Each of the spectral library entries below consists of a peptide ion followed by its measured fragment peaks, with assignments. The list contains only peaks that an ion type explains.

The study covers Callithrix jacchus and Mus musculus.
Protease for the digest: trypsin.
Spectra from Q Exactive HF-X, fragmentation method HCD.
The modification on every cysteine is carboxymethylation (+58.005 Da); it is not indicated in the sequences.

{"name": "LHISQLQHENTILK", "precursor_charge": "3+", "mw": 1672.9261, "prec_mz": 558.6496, "data": [[129.102,48,"y_1-H2O"],[130.086,34,"y_1-NH3"],[147.113,57,"y_1"],[223.155,36,"a_2"],[242.186,8,"y_2-H2O"],[251.150,100,"b_2"],[260.197,30,"y_2"],[329.182,9,"internal ISQ"],[364.234,19,"b_3"],[520.954,9,"y_13(3+)"],[579.324,8,"b_5"],[588.370,7,"y_5"],[642.324,8,"b_11-H2O(2+)"],[651.334,8,"b_11(2+)"],[655.855,8,"y_11(2+)"],[712.397,9,"y_12(2+)"],[717.409,10,"y_6"],[854.471,16,"y_7"]]}
ID confidence: confident

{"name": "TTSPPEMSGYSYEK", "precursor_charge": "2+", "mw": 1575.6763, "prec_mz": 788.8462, "data": [[129.102,38,"y_1-H2O"],[130.086,45,"y_1-NH3"],[136.076,20,"imm. Y"],[147.112,31,"y_1"],[175.106,21,"a_2"],[185.092,100,"b_2-H2O"],[195.113,8,"internal PP"],[199.108,14,"internal PE-CO"],[203.103,19,"b_2"],[227.102,22,"internal PE"],[258.145,13,"y_2-H2O"],[272.124,40,"b_3-H2O"],[276.155,11,"y_2"],[411.189,6,"internal SPPE"],[439.220,7,"y_3"],[455.195,7,"internal PPEM"],[526.251,19,"y_4"],[542.229,11,"internal PPEMS"],[595.752,21,"y_10(2+)"],[644.281,90,"y_11(2+)"],[746.332,13,"y_6"],[833.365,26,"y_7"],[964.408,25,"y_8"],[1093.444,14,"y_9"],[1190.504,87,"y_10"],[1287.556,28,"y_11"]]}
ID confidence: confident